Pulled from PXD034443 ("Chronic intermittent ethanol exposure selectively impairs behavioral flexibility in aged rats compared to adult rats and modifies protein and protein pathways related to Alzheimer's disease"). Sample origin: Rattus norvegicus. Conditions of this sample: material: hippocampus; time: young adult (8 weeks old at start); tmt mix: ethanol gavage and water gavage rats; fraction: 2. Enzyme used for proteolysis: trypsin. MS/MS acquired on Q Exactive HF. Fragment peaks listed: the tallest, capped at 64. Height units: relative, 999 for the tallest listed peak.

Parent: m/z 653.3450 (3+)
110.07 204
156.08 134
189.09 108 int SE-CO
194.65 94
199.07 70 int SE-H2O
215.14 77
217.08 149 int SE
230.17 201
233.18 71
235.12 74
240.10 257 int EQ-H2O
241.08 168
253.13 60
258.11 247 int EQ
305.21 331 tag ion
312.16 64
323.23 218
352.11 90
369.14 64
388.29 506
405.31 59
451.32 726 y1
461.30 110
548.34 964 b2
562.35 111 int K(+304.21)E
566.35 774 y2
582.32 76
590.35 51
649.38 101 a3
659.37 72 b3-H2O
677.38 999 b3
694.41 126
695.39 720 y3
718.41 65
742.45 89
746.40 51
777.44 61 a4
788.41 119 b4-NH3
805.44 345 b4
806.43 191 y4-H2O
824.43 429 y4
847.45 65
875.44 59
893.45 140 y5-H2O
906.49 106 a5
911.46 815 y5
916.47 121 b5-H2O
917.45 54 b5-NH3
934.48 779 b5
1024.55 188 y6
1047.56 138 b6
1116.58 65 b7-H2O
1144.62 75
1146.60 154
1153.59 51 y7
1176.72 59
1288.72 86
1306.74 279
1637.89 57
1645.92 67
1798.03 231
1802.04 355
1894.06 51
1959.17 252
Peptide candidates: {"DK(+304.21)EQELSEEDK(+304.21)": "very strong"}
Modifications: a TMTpro tag on K2 and a TMTpro tag on K11 | Molecular formula: C70[13C]14H138N16[15N]4O32 | Matched intensity: 68% | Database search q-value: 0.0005